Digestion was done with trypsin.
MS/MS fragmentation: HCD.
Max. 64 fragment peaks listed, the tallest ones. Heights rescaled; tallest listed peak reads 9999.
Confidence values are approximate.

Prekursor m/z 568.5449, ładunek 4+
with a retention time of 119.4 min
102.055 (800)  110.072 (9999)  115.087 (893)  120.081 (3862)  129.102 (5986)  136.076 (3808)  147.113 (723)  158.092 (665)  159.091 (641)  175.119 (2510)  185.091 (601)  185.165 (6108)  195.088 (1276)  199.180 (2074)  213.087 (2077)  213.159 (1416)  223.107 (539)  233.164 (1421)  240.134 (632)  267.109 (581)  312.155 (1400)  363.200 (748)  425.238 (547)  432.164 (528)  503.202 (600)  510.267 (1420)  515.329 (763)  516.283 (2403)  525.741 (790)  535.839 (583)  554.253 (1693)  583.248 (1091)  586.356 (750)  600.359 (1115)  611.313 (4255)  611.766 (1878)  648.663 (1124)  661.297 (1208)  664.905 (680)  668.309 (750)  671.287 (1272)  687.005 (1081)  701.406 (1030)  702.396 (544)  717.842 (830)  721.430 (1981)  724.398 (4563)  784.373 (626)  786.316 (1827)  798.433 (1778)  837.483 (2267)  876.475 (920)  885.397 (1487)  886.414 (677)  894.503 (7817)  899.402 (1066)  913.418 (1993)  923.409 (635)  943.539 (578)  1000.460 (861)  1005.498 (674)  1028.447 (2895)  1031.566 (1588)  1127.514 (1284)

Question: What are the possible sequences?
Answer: IVDC(+57.02)RAPGELEHGLITFSTR [0.98]

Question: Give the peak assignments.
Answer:
102.055 → imm E
110.072 → imm H
120.081 → imm F
158.092 → y1-NH3
175.119 → y1
185.165 → a2
195.088 → int HG
213.159 → b2
267.109 → int EH
363.200 → y3
425.238 → y11+++
432.164 → int DC(+57.02)R
503.202 → int DC(+57.02)RA
510.267 → y4
516.283 → y9++
611.313 → y5
648.663 → y17+++
687.005 → y18+++
717.842 → b13++
724.398 → y6
837.483 → y7
894.503 → y8
1031.566 → y9

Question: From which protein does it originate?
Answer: Mannan-binding lectin serine protease 1 (MASP1, P48740), residues 364 to 383.

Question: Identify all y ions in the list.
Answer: y1, y3, y4, y5, y6, y7, y8, y9, y11, y17 and y18.

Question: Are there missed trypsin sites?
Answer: It contains 1, located after R5.

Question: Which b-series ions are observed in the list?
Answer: b2 and b13.